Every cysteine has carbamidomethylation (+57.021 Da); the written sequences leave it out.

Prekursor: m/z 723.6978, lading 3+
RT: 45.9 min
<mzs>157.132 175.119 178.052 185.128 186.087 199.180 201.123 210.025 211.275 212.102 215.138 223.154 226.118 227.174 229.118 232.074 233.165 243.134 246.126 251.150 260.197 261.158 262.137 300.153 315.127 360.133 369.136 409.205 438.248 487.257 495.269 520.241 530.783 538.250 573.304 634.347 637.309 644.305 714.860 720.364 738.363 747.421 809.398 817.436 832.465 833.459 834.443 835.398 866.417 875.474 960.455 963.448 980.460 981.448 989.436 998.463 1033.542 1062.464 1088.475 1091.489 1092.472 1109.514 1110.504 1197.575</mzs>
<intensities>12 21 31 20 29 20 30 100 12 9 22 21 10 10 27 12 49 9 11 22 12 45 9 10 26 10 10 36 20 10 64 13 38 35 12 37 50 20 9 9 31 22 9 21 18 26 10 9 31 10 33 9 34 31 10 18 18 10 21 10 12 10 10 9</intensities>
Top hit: LFVHHIQNAENGATVEFDK
Posterior probability: 99%
Mods: none
Molecular formula: C97H145N27O30
Calculated monoisotopic mass: 2168.0651 Da
Precursor error: +3.0 ppm
Share of listed intensity explained: 54%
Cleavages seen: 14 of 18
Assignments:
495.269 b8 2+
637.309 y5
233.165 a2
261.158 b2
530.783 b9 2+
634.347 b5
409.205 y3
538.250 y4
980.460 y9
738.363 y6
866.417 y8
201.123 internal TV
186.087 internal NA
229.118 internal VE
315.127 internal NAE
251.150 internal HI
747.421 b6
223.154 internal HI-CO
438.248 b7 2+
520.241 y4-H2O
1092.472 y10-NH3
1109.514 y10
875.474 b7
1091.489 y10-H2O
262.137 y2
809.398 y7
963.448 y9-NH3
720.364 y6-H2O

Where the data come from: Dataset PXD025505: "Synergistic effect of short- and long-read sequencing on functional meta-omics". The study compares short-read, long-read and hybrid metagenomic assemblies for gene and protein prediction. For one human fecal sample from a healthy volunteer, metatranscriptomic and metaproteomic data were used to check the metagenome-based protein predictions. The single metaproteomic run is searched against the predicted protein databases. Proteolysis: trypsin. The instrument used was Q Exactive HF.